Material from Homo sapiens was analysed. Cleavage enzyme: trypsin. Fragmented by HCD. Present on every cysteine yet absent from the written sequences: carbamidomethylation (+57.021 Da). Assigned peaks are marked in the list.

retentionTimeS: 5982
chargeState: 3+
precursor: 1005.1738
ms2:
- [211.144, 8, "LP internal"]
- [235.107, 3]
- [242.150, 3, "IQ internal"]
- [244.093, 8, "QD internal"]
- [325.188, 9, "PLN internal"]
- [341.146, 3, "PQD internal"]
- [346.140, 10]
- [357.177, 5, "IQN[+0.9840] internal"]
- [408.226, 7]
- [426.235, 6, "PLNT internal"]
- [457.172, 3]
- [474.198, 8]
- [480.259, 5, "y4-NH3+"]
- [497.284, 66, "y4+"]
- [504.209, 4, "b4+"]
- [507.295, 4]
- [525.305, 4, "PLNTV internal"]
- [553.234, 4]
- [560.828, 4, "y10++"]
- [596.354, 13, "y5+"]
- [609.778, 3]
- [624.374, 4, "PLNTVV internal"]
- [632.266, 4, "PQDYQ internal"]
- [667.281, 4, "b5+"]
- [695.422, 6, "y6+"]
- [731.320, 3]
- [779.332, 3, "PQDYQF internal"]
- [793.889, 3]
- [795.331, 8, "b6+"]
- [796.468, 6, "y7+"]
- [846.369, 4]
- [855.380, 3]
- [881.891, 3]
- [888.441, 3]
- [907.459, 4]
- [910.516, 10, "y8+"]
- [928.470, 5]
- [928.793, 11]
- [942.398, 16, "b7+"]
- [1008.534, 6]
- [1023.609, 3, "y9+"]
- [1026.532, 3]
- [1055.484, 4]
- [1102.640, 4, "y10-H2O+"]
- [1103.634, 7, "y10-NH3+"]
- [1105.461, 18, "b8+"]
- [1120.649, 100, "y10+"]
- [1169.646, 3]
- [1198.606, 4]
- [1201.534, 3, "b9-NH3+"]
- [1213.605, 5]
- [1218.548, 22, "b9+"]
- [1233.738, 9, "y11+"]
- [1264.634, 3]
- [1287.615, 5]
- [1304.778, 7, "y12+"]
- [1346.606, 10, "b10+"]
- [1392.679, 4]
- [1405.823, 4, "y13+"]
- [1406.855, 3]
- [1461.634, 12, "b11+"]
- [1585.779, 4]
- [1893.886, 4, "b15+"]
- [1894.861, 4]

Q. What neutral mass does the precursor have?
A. 3012.500 Da, from (m/z − 1.00728) × 3.

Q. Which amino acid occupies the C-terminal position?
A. Arginine, R.

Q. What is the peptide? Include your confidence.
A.
1) YPQDYQFYIQN[+0.9840]FTALPLNTVVPPQR [good]

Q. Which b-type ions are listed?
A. b4, b5, b6, b7, b8, b9, b10, b11 and b15.

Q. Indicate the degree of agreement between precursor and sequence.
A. Theory gives m/z 1005.1747; the error is then -0.9 ppm.

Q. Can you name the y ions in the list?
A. y4, y5, y6, y7, y8, y9, y10, y11, y12 and y13.

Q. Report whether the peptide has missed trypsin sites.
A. It has none.